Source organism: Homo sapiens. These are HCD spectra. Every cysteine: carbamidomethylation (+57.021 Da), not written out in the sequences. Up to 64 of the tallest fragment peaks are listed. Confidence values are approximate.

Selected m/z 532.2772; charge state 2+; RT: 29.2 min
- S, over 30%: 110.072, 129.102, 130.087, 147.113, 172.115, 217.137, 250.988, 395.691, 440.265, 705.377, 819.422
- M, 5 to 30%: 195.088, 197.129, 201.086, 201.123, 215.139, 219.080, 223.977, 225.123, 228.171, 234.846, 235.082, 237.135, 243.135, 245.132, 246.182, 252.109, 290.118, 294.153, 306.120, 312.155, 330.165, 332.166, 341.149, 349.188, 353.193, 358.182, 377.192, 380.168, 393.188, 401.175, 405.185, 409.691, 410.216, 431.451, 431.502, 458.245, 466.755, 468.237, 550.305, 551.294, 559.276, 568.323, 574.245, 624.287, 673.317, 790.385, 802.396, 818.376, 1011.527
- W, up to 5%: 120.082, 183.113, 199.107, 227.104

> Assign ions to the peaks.
110.072  Imm-H
129.102  y1-H2O
130.087  y1-NH3
147.113  y1
195.088  internal-GH
217.137  a2
228.171  y2-H2O
237.135  internal-HV
245.132  b2
246.182  y2
252.109  internal-NH
353.193  y6++
380.168  internal-NHQ
401.175  b7-NH3++
409.691  b7++
410.216  y7++
440.265  y4
458.245  y8-NH3++
466.755  y8++
551.294  y5-NH3
568.323  y5
624.287  b5
705.377  y6
802.396  y7-NH3
818.376  b7
819.422  y7

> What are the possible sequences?
MLNHQGHVK
P(correct): 99%
Other possibilities: none found

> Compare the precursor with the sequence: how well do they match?
The error is +0.5 ppm relative to the theoretical m/z of 532.2769.

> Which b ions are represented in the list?
b2, b5 and b7.

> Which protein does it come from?
Ribosomal protein S6 kinase beta-1 (RPS6KB1, P23443), residues 225 to 233.

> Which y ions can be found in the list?
y1, y2, y4, y5, y6, y7 and y8.